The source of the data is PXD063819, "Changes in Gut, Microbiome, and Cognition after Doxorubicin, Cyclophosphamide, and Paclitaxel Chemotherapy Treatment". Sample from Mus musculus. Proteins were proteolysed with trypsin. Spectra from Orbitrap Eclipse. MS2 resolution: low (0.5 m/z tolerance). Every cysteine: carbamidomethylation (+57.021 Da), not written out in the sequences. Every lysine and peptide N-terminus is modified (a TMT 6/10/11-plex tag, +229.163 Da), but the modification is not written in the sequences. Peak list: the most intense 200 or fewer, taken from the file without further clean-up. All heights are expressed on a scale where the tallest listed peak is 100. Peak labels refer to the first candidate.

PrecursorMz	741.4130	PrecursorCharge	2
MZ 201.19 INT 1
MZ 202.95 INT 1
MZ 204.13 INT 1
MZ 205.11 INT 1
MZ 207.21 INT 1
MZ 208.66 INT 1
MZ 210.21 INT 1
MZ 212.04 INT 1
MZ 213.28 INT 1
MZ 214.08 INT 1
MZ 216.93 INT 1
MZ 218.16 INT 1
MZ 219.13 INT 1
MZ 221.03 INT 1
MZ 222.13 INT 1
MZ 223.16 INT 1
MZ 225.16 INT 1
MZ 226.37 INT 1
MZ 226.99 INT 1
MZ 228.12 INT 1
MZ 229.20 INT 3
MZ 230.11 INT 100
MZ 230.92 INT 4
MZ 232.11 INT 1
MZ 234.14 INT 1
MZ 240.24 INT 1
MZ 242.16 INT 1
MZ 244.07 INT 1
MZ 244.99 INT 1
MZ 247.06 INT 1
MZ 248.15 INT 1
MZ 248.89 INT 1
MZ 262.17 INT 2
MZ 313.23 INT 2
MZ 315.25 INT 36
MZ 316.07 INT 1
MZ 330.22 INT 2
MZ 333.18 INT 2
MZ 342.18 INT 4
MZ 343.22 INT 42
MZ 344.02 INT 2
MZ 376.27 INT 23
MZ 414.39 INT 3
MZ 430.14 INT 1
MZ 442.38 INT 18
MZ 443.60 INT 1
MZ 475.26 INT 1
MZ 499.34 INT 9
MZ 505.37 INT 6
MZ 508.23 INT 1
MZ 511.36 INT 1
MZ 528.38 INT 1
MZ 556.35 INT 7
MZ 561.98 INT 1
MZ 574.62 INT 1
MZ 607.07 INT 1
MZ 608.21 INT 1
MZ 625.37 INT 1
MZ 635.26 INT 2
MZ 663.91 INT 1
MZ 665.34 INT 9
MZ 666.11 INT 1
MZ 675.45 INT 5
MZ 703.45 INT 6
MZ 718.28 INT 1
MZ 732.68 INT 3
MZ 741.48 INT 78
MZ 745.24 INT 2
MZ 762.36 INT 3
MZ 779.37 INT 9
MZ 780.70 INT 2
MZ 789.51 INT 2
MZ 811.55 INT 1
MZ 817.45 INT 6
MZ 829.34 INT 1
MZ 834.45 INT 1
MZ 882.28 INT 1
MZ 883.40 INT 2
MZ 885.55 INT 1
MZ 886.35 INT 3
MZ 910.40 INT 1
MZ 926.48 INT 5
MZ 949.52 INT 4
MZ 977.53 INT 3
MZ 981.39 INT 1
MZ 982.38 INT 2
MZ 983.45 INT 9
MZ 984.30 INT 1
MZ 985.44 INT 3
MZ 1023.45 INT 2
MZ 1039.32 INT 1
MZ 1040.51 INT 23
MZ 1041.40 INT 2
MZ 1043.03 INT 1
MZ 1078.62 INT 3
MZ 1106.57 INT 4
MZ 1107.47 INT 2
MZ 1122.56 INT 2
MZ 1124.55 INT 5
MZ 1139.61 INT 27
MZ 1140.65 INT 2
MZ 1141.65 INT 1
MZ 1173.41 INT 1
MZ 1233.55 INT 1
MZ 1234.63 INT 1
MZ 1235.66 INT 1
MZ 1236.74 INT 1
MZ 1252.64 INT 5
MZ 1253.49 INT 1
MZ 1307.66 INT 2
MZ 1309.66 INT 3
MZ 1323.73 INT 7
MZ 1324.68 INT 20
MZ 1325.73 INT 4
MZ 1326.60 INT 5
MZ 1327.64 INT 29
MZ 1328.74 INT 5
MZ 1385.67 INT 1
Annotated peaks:
376.27	y1 +K
505.37	y2 +E
665.34	y3 +C
779.37	y4 +N
926.48	y5 +F
983.45	y6 +G
1040.51	y7 +G
1139.61	y8 +V
343.22	b1 +I
442.38	b2 +V
499.34	b3 +G
556.35	b4 +G
703.45	b5 +F
817.45	b6 +N
977.53	b7 +C
1106.57	b8 +E
762.36	y4-NH3
315.25	a1
414.39	a2
675.45	a5
789.51	a6
949.52	a7
1078.62	a8
984.30	y6 iso1
1041.40	y7 iso1
1107.47	b8 iso1
1140.65	y8 iso1
Best match: IVGGFNCEK (almost certain)
Calculated monoisotopic mass: 1480.8114 Da
Share of listed intensity explained: 44%
Cleavages seen: 8 of 8
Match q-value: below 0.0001
Measured neutral mass: 1480.811 Da
Order taken from the database: none